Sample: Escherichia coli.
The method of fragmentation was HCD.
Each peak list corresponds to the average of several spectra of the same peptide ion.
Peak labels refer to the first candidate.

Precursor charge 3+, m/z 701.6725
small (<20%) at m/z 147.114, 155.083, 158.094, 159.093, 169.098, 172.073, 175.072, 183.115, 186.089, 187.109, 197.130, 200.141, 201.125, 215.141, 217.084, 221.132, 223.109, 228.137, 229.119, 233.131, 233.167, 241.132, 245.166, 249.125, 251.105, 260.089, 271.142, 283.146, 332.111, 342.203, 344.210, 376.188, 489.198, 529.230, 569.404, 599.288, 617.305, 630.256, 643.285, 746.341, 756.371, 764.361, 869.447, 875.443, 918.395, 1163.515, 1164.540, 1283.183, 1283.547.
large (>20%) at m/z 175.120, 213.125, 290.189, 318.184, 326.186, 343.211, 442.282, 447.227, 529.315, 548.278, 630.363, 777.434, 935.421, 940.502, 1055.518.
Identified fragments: 175.120 y1 | 343.211 y3 | 442.282 y4 | 529.315 y5 | 630.363 y6 | 777.434 y7 | 940.502 y8 | 1055.518 y9 | 318.184 b2 | 447.227 b3 | 548.278 b4 | 764.361 b6 | 935.421 b8 | 158.094 y1-NH3 | 326.186 y3-NH3 | 617.305 b5-H2O | 746.341 b6-H2O | 918.395 b8-NH3 | 290.189 a2 | 169.098 PA internal | 172.073 NG internal | 187.109 SV internal | 197.130 VP internal | 201.125 LD-CO internal | 217.084 SE internal | 221.132 FT-CO internal | 229.119 LD internal | 249.125 FT internal | 344.210 y3 isotope
Potential peptides:
1. (+57.02)-LFETSENGLDYFTSVPAR	0.98
Formula: C94H139N23O32
Theoretical neutral mass: 2101.9956 Da
Share of listed intensity explained: 67%
Cleavages seen: 13 of 17
Protein's organism: Escherichia coli